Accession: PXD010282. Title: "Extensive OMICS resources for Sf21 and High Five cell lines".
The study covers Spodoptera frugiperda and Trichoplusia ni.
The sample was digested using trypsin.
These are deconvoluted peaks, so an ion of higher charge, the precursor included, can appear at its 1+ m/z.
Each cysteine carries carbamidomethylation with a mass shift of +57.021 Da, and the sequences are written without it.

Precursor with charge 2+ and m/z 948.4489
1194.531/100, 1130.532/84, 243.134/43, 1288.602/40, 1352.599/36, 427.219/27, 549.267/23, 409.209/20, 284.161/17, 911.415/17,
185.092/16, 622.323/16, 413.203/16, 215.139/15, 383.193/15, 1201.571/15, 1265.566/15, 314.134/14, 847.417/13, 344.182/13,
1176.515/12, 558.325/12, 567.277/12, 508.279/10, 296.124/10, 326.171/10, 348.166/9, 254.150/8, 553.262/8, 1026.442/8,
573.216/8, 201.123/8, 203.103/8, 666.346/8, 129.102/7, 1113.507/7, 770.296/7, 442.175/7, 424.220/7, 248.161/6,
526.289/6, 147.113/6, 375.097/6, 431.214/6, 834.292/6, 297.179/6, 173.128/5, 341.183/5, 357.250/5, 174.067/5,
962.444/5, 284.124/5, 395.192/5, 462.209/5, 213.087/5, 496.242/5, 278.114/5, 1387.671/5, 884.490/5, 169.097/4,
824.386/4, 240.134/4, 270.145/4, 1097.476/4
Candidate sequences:
1. IETTVSAPADSSDNM[Oxidation]ITK: 99%
Modified residues: oxidation on M15 | Elemental formula: C77H130N20O33S | Matched intensity: 70% | Bond coverage: 13 of 17 | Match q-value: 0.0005 | Precursor neutral mass: 1894.883 Da | Order taken from the database: I1-E2, T4-V5, S12-D13, M15-I16
What each peak is: 129.102 y1-H2O | 147.113 y1 | 169.097 internal AP | 173.128 internal TV-CO | 185.092 internal TT-H2O | 201.123 internal TV | 203.103 internal TT | 215.139 a2 | 240.134 internal APA | 243.134 b2 | 248.161 y2 | 284.124 internal PAD | 326.171 b3-H2O | 344.182 b3 | 427.219 b4-H2O | 431.214 internal ETTV | 508.279 y4 | 526.289 b5-H2O | 558.325 y5-CH4SO | 573.216 internal PADSSD | 622.323 y5 | 824.386 y7 | 847.417 y8-CH4SO | 911.415 y8 | 962.444 y9-CH4SO | 1026.442 y9 | 1097.476 y10 | 1130.532 y11-CH4SO | 1176.515 y11-H2O | 1194.531 y11 | 1201.571 y12-CH4SO | 1265.566 y12 | 1288.602 y13-CH4SO | 1352.599 y13 | 1387.671 y14-CH4SO